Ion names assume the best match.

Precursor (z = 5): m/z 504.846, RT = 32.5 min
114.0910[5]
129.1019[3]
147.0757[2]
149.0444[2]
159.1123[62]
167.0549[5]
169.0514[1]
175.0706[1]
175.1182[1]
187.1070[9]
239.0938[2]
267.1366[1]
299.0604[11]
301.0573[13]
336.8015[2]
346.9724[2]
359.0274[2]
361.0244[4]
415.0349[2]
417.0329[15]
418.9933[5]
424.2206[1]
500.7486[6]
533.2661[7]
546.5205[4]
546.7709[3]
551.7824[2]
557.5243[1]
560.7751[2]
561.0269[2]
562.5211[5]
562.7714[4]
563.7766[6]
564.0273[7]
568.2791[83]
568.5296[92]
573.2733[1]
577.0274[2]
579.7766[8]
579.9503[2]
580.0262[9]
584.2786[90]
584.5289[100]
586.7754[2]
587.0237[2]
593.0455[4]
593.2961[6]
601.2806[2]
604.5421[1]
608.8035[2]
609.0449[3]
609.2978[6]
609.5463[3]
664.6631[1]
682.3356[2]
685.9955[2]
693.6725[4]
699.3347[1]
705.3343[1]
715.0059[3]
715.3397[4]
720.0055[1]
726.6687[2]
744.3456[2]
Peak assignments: a2 (159.11); b2 (187.11); y5 (533.27); y14++ (682.34); y13++ (608.80); y11++ (551.78); y1 (175.12); y5++ (267.14); y8++ (424.22)
Candidate: SVSSSSYRRM[+15.9949]FGGPGTASRPSSSR
How sure: high, 90%
Alternative assignments: -
Molecular formula: C102H166N36O37S; Species: Homo sapiens; Order not fixed by the main ion series: S1-V2, S3-M10, P14-T16, A17-R19, P20-S23

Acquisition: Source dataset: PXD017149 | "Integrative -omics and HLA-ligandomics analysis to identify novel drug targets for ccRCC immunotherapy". The biological material was derived from Homo sapiens. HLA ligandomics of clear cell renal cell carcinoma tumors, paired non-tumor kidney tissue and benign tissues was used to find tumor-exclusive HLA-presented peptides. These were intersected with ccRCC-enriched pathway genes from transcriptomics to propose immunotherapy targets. The sample: material: tumor tissue; clinical group: clear cell renal cell carcinoma; extract: HLA class II peptides (Tü39 and L243 immunoprecipitation). Enzyme field: none; sample not digested. The measurements used LTQ Orbitrap as the mass spectrometer and HCD for fragmentation.